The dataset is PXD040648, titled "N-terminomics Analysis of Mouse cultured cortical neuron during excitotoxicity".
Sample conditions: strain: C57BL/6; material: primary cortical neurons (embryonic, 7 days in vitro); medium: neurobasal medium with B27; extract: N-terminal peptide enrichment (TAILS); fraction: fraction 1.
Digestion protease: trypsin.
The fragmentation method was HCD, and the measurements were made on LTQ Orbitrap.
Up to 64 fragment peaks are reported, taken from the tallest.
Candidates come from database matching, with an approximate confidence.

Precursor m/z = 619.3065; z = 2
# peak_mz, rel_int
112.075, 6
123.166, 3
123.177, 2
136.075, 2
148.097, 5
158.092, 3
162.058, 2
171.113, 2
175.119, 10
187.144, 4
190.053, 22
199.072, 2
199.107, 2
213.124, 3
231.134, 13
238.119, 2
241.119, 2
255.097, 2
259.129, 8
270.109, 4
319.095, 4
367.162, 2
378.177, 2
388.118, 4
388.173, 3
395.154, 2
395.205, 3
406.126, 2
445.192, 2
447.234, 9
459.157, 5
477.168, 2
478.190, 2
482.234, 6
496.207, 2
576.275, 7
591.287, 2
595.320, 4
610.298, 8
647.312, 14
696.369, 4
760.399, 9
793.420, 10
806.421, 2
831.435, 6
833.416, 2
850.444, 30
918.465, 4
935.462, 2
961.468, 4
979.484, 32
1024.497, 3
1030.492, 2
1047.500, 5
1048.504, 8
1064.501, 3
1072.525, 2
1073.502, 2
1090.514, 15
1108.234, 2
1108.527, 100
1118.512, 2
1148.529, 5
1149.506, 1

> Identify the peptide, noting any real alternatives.
(me2)-TEEGPTLSYGR
Confidence: probable, 90%

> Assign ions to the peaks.
175.119: y1; 395.205: y3; 482.234: y4; 595.320: y5; 696.369: y6; 793.420: y7; 850.444: y8; 979.484: y9; 1108.527: y10; 259.129: b2; 388.173: b3; 445.192: b4; 158.092: y1-NH3; 378.177: y3-NH3; 833.416: y8-NH3; 961.468: y9-H2O; 1090.514: y10-H2O; 241.119: b2-H2O; 231.134: a2; 610.298: precursor-H2O^2+; 171.113: int(PT-CO); 199.107: int(PT); 136.075: immonium Y

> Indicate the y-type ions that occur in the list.
y1, y3, y4, y5, y6, y7, y8, y9 and y10.

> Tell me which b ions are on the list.
b2, b3 and b4.